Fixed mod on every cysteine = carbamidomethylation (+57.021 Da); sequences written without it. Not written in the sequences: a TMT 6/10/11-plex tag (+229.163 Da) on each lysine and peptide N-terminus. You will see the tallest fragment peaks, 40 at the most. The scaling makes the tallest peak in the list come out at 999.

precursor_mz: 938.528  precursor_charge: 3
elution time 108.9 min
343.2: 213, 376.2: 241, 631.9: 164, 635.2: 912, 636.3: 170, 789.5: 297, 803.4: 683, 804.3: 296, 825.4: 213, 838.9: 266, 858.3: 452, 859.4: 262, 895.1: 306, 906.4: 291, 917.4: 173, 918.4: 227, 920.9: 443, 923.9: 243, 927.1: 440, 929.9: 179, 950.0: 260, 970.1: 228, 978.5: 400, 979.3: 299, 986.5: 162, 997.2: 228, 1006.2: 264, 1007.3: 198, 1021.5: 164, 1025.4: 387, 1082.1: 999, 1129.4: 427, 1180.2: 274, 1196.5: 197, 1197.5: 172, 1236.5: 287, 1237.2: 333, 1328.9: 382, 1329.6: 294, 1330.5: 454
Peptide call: unidentified

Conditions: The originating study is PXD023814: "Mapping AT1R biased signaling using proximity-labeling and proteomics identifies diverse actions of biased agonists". Species sampled: Homo sapiens. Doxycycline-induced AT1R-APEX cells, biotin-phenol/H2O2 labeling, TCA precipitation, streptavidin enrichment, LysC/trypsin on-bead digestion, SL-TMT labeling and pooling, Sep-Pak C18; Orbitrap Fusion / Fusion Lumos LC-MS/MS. Sample conditions: material: cells (streptavidin-enriched proximity-labeled proteins); genotype: doxycycline-inducible AT1R-APEX overexpression; extract: biotin-streptavidin enrichment; method: TMT multiplexed labeling, Orbitrap. The digesting enzyme was trypsin. Tandem mass spectra were obtained by CID. Fragment m/z values are accurate only to about 0.5.